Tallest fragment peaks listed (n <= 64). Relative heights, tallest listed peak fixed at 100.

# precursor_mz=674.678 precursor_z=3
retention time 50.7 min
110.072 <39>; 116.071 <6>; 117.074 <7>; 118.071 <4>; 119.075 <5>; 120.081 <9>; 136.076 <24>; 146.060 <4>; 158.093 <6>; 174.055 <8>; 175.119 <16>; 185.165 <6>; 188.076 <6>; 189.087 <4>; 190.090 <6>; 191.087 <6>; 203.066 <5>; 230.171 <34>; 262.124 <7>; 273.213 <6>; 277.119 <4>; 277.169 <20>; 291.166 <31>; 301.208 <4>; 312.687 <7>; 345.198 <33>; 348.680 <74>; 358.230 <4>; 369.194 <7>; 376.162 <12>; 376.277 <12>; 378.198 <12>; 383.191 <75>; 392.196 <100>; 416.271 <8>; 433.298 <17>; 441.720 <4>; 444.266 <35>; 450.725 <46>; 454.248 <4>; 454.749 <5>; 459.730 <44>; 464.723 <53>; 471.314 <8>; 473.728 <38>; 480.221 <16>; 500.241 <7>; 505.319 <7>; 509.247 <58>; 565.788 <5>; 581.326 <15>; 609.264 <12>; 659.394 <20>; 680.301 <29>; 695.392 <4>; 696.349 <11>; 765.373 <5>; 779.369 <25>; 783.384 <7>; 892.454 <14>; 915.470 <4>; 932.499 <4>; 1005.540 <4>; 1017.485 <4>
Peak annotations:
- y1+ +R, 175.12
- y3+ +SW[+31.9898], 480.22
- y4+ +E, 609.26
- y5+ +A, 680.30
- y6+ +V, 779.37
- y7+ +L, 892.45
- y8+ +L, 1005.54
- b1+ +[+229.1629]-D, 345.20
- b2+ +V, 444.27
- b3+ +H, 581.33
- b3++, 291.17
- b4+ +D, 696.35
- b4++, 348.68
- b5+ +S, 783.38
- b5++, 392.20
- b6++ +Y, 473.73
- b7+ +A, 1017.49
- b7++, 509.25
- b8++ +L, 565.79
- y1-NH3+, 158.09
- y2-NH3+, 376.16
- b5-H2O+, 765.37
- b5-H2O++, 383.19
- b6-H2O++, 464.72
- b7-H2O++, 500.24
- a2+, 416.27
- internal DS, 203.07
- Imm-H, 110.07
- Imm-Y, 136.08
- cleaved tag, 230.17
Likeliest peptide: [+229.1629]-DVHDSYALLVAESW[+31.9898]R
Confidence: fairly high
Share of listed intensity explained: 71%
Cleavages seen: 13 of 14
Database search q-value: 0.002
Protein: Synemin (Synm, Q70IV5)
Residues: 182-196
Protein's organism: Mus musculus
Measured neutral mass: 2021.012 Da
Residues whose order the peaks leave open: S13-W14

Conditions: The analysed material came from Mus musculus. Sample conditions: strain: C57BL/6 background; material: tibialis anterior muscle; health: mixed: healthy and Duchenne muscular dystrophy models; time: 80 weeks of age; multiplexed genotypes: wild type, mdx, mdx52 (3 mice each); fraction: IEF fraction 41. The protease here was trypsin. For these measurements the instrument was Q Exactive and fragmentation was done by HCD.